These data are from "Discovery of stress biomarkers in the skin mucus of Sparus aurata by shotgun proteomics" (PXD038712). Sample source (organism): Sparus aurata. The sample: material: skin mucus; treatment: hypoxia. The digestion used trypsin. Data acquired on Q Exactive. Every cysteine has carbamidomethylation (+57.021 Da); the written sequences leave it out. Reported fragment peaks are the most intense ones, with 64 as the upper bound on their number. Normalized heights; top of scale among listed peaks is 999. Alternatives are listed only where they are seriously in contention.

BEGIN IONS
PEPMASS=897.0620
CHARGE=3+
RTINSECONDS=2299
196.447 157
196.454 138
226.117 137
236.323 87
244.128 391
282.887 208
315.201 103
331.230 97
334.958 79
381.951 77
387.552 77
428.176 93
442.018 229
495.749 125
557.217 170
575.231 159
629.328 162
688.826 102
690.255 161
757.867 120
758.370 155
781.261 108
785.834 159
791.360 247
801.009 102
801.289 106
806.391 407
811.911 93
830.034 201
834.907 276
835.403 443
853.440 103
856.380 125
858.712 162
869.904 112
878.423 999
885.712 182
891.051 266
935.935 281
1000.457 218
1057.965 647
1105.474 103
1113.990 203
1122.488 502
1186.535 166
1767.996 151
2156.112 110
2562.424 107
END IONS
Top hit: DSDKEDEDSGPPCGPISTNERVER [high, 90%]
Calculated mass: 2688.1569 Da
Error: +2.7 ppm
Backbone bonds with an ion: 12 of 23
Source protein: Proteasome activator complex subunit 1 (PSME1, A0A671VJV3)
Protein positions: 114-137
Residues the ladder does not order: S2-D3, P12-C13, G14-I16, S17-R24
Fragment ions: 878.423: y16 2+, 1057.965: y19 2+, 1122.488: y20 2+, 835.403: y15 2+ M+1, 806.391: y14 2+, 244.128: int DK, 935.935: y17 2+, 834.907: y15 2+, 891.051: prec-H2O 3+, 791.360: y21 3+, 1000.457: y18 2+, 557.217: b5-H2O, 1186.535: y21 2+, 858.712: y23 3+, 629.328: y11 2+, 690.255: b6, 575.231: b5, 758.370: y13 2+ M+1, 495.749: y8 2+, 757.867: y13 2+, 869.904: y16-NH3 2+, 801.289: b7-H2O, 428.176: b4-H2O